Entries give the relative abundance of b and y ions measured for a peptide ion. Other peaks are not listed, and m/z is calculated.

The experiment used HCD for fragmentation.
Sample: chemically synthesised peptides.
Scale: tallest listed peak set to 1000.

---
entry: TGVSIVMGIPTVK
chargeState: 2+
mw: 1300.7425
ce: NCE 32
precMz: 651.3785
moz: [147.113, 159.076, 246.181, 258.145, 345.177, 347.229, 422.752, 444.282, 458.261, 557.366, 614.387, 688.370, 745.428, 844.496, 858.475, 957.580, 1044.612, 1143.681, 1200.702]
intensity: [60, 185, 74, 162, 133, 28, 8, 1000, 67, 50, 296, 7, 359, 413, 7, 85, 216, 9, 4]
label: ["y1", "b2", "y2", "b3", "b4", "y3", "y8²⁺", "y4", "b5", "y5", "y6", "b7", "y7", "y8", "b9", "y9", "y10", "y11", "y12"]

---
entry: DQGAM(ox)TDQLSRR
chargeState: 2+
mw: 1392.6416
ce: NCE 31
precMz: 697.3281
moz: [175.119, 244.093, 301.114, 331.220, 372.151, 387.714, 418.252, 438.238, 511.756, 519.187, 531.336, 547.275, 575.785, 620.234, 639.815, 659.395, 735.261, 774.422, 875.469, 1150.563, 1219.537]
intensity: [157, 99, 119, 16, 58, 46, 12, 28, 7, 25, 10, 13, 69, 26, 1000, 397, 84, 17, 18, 8, 30]
label: ["y1", "b2", "b3", "y2", "b4", "y6²⁺", "y3", "y7²⁺", "y8²⁺", "b5", "y4", "y9²⁺", "y10²⁺", "b6", "y11²⁺", "y5", "b7", "y6", "y7", "y10", "b11"]

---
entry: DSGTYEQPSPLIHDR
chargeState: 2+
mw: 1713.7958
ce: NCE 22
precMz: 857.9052
moz: [427.205, 524.199, 540.289, 653.241, 677.841, 750.426, 756.876, 781.300, 800.392, 934.510, 965.385, 1062.569, 1191.612, 1288.606, 1540.691]
intensity: [378, 83, 128, 166, 84, 128, 109, 287, 420, 1000, 99, 298, 179, 131, 92]
label: ["y3", "b5", "y4", "b6", "y11²⁺", "y6", "y13²⁺", "b7", "y14²⁺", "y8", "b9", "y9", "y10", "b12", "b14"]

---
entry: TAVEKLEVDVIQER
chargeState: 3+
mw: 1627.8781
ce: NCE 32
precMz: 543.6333
moz: [173.092, 175.119, 216.614, 272.160, 273.156, 304.162, 322.690, 432.220, 493.264, 529.298, 542.798, 545.304, 599.340, 614.848, 642.382, 644.373, 679.370, 728.904, 759.400, 764.422, 771.425, 858.468, 870.493, 985.520, 987.511, 1084.589, 1100.595, 1228.690]
intensity: [851, 360, 18, 83, 108, 159, 20, 871, 60, 48, 18, 1000, 140, 377, 95, 458, 188, 407, 671, 161, 163, 315, 61, 236, 423, 65, 370, 58]
label: ["b2", "y1", "y3²⁺", "b3", "y4²⁺", "y2", "y5²⁺", "y3", "b9²⁺", "b5", "b10²⁺", "y4", "b11²⁺", "y10²⁺", "b6", "y5", "y11²⁺", "y12²⁺", "y6", "y13²⁺", "b7", "y7", "b8", "b9", "y8", "b10", "y9", "y10"]

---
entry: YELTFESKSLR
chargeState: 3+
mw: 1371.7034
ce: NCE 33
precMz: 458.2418
moz: [175.119, 252.169, 288.203, 293.113, 295.685, 360.206, 375.235, 406.197, 433.740, 484.264, 503.330, 540.806, 543.261, 590.362, 605.327, 719.405, 866.473, 967.521]
intensity: [319, 17, 52, 651, 141, 91, 382, 23, 705, 1000, 180, 843, 18, 632, 337, 566, 459, 242]
label: ["y1", "y4²⁺", "y2", "b2", "y5²⁺", "y6²⁺", "y3", "b3", "y7²⁺", "y8²⁺", "y4", "y9²⁺", "b9²⁺", "y5", "y10²⁺", "y6", "y7", "y8"]

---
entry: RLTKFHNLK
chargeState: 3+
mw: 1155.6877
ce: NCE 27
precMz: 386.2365
moz: [147.113, 256.153, 323.705, 329.687, 371.240, 374.240, 392.235, 449.256, 499.335, 505.798, 511.299, 646.404, 658.367]
intensity: [624, 764, 485, 496, 489, 380, 908, 703, 1000, 963, 867, 166, 492]
label: ["y1", "y4²⁺", "b5²⁺", "y5²⁺", "b3", "y3", "b6²⁺", "b7²⁺", "b4", "b8²⁺", "y4", "b5", "y5"]

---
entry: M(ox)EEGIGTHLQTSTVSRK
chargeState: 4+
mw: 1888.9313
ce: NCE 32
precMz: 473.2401
moz: [147.113, 195.627, 245.161, 277.085, 295.685, 303.214, 339.201, 386.219, 389.725, 390.246, 406.128, 419.902, 436.184, 438.909, 453.754, 463.149, 476.604, 489.314, 495.611, 510.296, 556.756, 578.825, 590.362, 607.280, 629.349, 657.860, 677.394, 714.402, 742.913, 778.442, 906.500, 1019.584]
intensity: [219, 38, 135, 206, 121, 63, 70, 79, 36, 1000, 116, 18, 27, 228, 62, 107, 37, 795, 47, 94, 73, 142, 708, 41, 61, 536, 250, 99, 148, 172, 70, 50]
label: ["y1", "y3²⁺", "y4²⁺", "b2", "y5²⁺", "y2", "y6²⁺", "y10³⁺", "y7²⁺", "y3", "b3", "y11³⁺", "b8²⁺", "y12³⁺", "y8²⁺", "b4", "y13³⁺", "y4", "y14³⁺", "y9²⁺", "b10²⁺", "y10²⁺", "y5", "b11²⁺", "y11²⁺", "y12²⁺", "y6", "y13²⁺", "y14²⁺", "y7", "y8", "y9"]

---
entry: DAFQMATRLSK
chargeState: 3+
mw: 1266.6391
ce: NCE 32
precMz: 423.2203
moz: [147.113, 187.071, 234.145, 334.140, 338.211, 347.229, 403.731, 467.761, 503.330, 541.295, 604.378, 675.415, 806.455, 934.514]
intensity: [674, 323, 116, 42, 146, 38, 281, 296, 105, 153, 324, 767, 1000, 75]
label: ["y1", "b2", "y2", "b3", "y6²⁺", "y3", "y7²⁺", "y8²⁺", "y4", "y9²⁺", "y5", "y6", "y7", "y8"]

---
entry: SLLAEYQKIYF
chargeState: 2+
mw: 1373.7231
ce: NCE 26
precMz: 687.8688
moz: [166.086, 201.123, 314.207, 329.150, 385.245, 442.234, 467.256, 495.750, 514.287, 523.798, 531.269, 570.329, 587.811, 677.350, 698.387, 805.409, 861.451, 933.504, 990.493, 1046.588, 1061.530, 1174.614, 1209.651]
intensity: [255, 511, 332, 673, 115, 11, 107, 10, 94, 14, 12, 106, 50, 72, 87, 116, 240, 274, 244, 1000, 389, 141, 188]
label: ["y1", "b2", "b3", "y2", "b4", "y3", "b8²⁺", "y7²⁺", "b5", "b9²⁺", "y8²⁺", "y4", "y9²⁺", "b6", "y5", "b7", "y6", "b8", "y7", "b9", "y8", "y9", "b10"]

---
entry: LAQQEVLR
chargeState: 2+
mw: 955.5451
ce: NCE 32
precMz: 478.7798
moz: [175.119, 185.128, 288.203, 313.187, 387.271, 516.314, 644.373, 669.357, 772.431, 843.468]
intensity: [500, 1000, 431, 80, 199, 365, 684, 93, 859, 554]
label: ["y1", "b2", "y2", "b3", "y3", "y4", "y5", "b6", "y6", "y7"]

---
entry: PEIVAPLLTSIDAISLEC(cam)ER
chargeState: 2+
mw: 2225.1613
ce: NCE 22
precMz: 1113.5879
moz: [175.119, 227.103, 304.162, 340.187, 439.255, 464.192, 510.292, 593.235, 607.345, 706.319, 720.429, 793.351, 833.513, 858.945, 894.464, 906.435, 934.561, 943.998, 977.472, 1000.540, 1021.593, 1092.499, 1134.677, 1205.583, 1249.704, 1292.615, 1320.741, 1393.663, 1433.825, 1506.747, 1619.831, 1716.884, 1787.921, 1886.989]
intensity: [39, 147, 19, 309, 346, 77, 1000, 61, 51, 52, 104, 285, 219, 123, 94, 54, 145, 22, 119, 33, 64, 180, 48, 70, 62, 155, 34, 224, 101, 62, 35, 533, 126, 24]
label: ["y1", "b2", "y2", "b3", "b4", "y3", "b5", "y4", "b6", "y5", "b7", "y6", "b8", "y15²⁺", "y16²⁺", "y7", "b9", "y17²⁺", "y8", "y18²⁺", "b10", "y9", "b11", "y10", "b12", "y11", "b13", "y12", "b14", "y13", "y14", "y15", "y16", "y17"]

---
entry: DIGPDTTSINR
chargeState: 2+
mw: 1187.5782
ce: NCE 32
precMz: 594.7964
moz: [175.119, 229.118, 286.140, 289.162, 402.246, 452.230, 480.741, 489.278, 590.326, 691.373, 806.400, 903.453, 960.474]
intensity: [73, 223, 67, 106, 95, 469, 205, 418, 546, 581, 550, 360, 1000]
label: ["y1", "b2", "b3", "y2", "y3", "y8²⁺", "y9²⁺", "y4", "y5", "y6", "y7", "y8", "y9"]

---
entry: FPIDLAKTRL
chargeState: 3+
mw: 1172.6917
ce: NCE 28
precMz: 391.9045
moz: [132.102, 245.128, 259.176, 288.203, 294.695, 351.237, 358.213, 389.251, 408.751, 465.293, 473.239, 513.819, 517.346, 586.324, 588.383, 701.467, 816.494, 929.578]
intensity: [7, 21, 25, 15, 45, 148, 3, 155, 299, 425, 33, 1000, 209, 9, 260, 154, 461, 86]
label: ["y1", "b2", "y4²⁺", "y2", "y5²⁺", "y6²⁺", "b3", "y3", "y7²⁺", "y8²⁺", "b4", "y9²⁺", "y4", "b5", "y5", "y6", "y7", "y8"]